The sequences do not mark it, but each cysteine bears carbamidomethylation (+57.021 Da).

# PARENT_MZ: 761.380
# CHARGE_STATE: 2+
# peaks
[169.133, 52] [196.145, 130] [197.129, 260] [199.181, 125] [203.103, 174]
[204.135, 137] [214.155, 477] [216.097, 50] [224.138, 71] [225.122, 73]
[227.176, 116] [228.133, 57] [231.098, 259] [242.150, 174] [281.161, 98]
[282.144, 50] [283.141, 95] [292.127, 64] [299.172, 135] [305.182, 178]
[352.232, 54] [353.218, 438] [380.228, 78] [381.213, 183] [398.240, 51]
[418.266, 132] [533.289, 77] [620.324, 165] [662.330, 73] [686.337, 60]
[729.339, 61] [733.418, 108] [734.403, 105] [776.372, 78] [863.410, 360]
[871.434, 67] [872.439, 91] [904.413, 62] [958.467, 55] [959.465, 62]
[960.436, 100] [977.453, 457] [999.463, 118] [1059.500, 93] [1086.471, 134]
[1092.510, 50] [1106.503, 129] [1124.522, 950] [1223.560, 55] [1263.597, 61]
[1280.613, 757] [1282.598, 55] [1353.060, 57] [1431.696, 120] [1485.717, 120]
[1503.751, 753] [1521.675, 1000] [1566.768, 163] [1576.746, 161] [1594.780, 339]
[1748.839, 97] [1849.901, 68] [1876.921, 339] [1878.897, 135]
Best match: QIGVFNSNEDLTGK (confidence 99%)
Modified residues: none
Molecular formula: C65H104N18O24
Bond coverage: 11 of 13
From protein: Calcium-transporting ATPase (SMACR_04583, A0A8S8ZYZ3)
Location: 627-640
Precursor neutral mass: 1520.745 Da
What each peak is:
ion	m/z
y2	204.14
y3	305.18
y4	418.27
y5	533.29
y6	662.33
y7	776.37
y8	863.41
y9	977.45
y10	1124.52
y12	1280.61
b2	242.15
b3	299.17
b4	398.24
y9-NH3	960.44
y10-H2O	1106.50
y12-NH3	1263.60
b2-H2O	224.14
b2-NH3	225.12
b3-H2O	281.16
b3-NH3	282.14
b4-H2O	380.23
b4-NH3	381.21
a2	214.16

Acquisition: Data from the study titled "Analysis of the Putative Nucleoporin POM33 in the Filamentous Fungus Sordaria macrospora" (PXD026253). Organism of origin: Sordaria macrospora. Mycelium grown 3 d in liquid BMM; anti-TagRFP-T immunoprecipitation on Protein G Dynabeads; SDS-PAGE, lanes cut into 4 pieces, tryptic in-gel digestion, C18 StageTips; nanoLC C18 94 min gradient, Q Exactive HF, top10 HCD DDA; MaxQuant LFQ. Sample conditions: material: mycelium; medium: biomalt maize medium (BMM), liquid; time: 3 days growth; extract: anti-TagRFP-T pulldown, in-gel tryptic digest. The digesting enzyme was trypsin. Data were collected on Q Exactive HF. Processing: isotope clusters collapsed and converted to charge 1; other peaks left as measured.